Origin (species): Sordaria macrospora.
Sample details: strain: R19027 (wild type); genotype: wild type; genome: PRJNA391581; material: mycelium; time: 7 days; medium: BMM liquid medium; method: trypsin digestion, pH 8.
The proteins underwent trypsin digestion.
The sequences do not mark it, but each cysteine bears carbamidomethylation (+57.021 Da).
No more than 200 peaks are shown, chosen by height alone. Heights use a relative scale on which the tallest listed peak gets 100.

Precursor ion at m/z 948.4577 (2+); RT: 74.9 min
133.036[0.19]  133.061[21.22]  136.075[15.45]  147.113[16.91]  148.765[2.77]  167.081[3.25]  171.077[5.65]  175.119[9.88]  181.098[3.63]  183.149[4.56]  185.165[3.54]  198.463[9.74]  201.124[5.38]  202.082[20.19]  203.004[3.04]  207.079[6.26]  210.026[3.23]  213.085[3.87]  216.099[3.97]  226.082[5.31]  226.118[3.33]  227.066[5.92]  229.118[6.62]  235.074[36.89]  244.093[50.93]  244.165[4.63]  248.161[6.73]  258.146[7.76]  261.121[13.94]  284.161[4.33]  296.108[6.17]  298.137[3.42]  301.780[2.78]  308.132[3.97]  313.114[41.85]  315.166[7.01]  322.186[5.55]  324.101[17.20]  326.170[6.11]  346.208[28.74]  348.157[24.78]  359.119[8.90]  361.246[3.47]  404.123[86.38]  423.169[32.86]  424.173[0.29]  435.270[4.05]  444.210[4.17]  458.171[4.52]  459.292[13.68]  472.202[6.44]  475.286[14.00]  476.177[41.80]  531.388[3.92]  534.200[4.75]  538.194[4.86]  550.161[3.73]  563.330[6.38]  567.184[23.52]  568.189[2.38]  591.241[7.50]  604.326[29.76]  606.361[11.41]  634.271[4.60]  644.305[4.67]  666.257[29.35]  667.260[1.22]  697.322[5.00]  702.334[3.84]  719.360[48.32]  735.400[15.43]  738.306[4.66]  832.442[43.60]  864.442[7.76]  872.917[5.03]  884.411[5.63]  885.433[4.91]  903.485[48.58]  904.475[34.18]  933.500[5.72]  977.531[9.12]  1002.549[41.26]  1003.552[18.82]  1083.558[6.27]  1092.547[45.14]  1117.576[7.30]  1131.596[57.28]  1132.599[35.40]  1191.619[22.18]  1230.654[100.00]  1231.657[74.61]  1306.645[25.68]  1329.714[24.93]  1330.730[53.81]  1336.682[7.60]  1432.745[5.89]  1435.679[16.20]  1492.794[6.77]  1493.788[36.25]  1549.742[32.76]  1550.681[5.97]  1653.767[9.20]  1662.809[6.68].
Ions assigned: Imm-Y at 136.075, y_1 at 147.113, internal-VE-CO at 201.124, a_2 at 216.099, b_2-H2O at 226.082, b_2-NH3 at 227.066, internal-VE at 229.118, b_2 at 244.093, y_2 at 248.161, internal-CY-CO at 296.108, internal-CY at 324.101, internal-DEN at 359.119, y_3 at 361.246, b_3 at 404.123, internal-CYV at 423.169, internal-CYV isotope at 424.173, internal-IDEN at 472.202, y_4 at 475.286, b_4-NH3 at 550.161, b_4 at 567.184, b_4 isotope at 568.189, y_5 at 604.326, b_5 at 666.257, b_5 isotope at 667.260, y_6-NH3 at 702.334, y_6 at 719.360, y_7 at 832.442, y_8 at 903.485, y_9 at 1002.549, y_9 isotope at 1003.552, y_10 at 1131.596, y_10 isotope at 1132.599, y_11 at 1230.654, y_11 isotope at 1231.657, y_12 at 1329.714, y_13 at 1492.794
ID: DQCYVVEVAIDENLTK [99%]
Cleavages seen: 14 of 15
Probable co-eluting peptide: M[+15.9949]SLNEDVDLEEFIAQK, charge 2, m/z 948.95; its peaks: b_2 at 235.074, y_3 at 346.208, b_3 at 348.157, y_4 at 459.292, b_5 at 591.241, y_5 at 606.361, y_6 at 735.400, y_7 at 864.442, y_8 at 977.531, y_13 at 1549.742